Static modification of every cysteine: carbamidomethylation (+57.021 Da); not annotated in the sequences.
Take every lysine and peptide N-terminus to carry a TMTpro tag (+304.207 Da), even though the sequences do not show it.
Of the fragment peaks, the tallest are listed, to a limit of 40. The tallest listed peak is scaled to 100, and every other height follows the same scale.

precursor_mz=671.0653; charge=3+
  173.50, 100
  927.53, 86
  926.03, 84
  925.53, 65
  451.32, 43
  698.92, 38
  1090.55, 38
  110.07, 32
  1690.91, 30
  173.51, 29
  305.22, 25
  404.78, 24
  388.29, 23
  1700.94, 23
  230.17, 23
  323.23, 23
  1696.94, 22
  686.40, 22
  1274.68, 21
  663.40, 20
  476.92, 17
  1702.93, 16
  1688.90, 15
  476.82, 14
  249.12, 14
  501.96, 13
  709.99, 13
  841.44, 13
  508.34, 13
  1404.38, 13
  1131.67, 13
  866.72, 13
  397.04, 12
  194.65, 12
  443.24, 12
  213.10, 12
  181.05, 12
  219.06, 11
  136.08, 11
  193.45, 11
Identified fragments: {"y6+": 686.40, "y10+": 1090.55, "y12+ +AI": 1274.68, "b2++ +KA": 404.78, "b7++": 663.40, "b8++ +A": 698.92, "whole tag": 305.22}
Putative peptide: KAISSTEAVLNNR
Match confidence: 90%
Molecular formula: C74[13C]14H153N21[15N]4O27; Mass error: +1.1 ppm; Intensity explained: 18%; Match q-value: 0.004; Residues whose order the peaks leave open: S4-E7, V9-R13

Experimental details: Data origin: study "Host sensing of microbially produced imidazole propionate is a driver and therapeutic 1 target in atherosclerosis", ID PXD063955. The biological material was derived from Mus musculus. The enzyme used for digestion was trypsin. Precursors were fragmented using HCD; instrument: Orbitrap Fusion.